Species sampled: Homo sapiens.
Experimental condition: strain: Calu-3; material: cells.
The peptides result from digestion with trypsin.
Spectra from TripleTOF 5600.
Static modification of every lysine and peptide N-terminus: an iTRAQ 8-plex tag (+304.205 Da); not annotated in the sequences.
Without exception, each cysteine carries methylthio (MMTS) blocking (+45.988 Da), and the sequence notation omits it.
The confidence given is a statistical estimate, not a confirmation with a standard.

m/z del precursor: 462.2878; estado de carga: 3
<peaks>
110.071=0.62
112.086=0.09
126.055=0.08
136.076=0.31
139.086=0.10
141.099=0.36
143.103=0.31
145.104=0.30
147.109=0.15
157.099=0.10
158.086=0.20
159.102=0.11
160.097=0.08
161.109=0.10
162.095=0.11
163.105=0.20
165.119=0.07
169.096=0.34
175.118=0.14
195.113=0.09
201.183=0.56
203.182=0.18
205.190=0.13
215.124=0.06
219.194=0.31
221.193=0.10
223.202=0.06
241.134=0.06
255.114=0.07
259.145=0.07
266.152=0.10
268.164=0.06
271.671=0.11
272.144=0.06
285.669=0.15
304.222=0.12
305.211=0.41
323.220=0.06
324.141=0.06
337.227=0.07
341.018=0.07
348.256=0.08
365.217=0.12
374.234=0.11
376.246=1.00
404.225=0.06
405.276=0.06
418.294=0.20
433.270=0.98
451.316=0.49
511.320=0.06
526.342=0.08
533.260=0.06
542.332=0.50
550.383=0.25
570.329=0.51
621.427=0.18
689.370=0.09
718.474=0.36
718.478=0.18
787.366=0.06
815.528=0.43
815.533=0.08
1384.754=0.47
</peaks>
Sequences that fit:
- AGHPPAVK (99%)
Calculated mass: 1383.8448 Da
Precursor mass error: -2.3 ppm
Intensity explained: 49%
Backbone bonds with an ion: 7 of 7
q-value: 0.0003
Source protein: Death-associated protein 1 (DAP, P51397)
Position in protein: 13-20
Taxon: Homo sapiens
Residues whose order the peaks leave open: none
Labelled peaks:
110.071,Imm-H
169.096,int PA
195.113,int PP
268.164,int PAV
285.669,b3++
305.211,whole tag
348.256,a1
365.217,int PPAV
376.246,b1
405.276,a2
433.270,b2
451.316,y1
542.332,a3
550.383,y2
570.329,b3
621.427,y3
718.478,y4
815.528,y5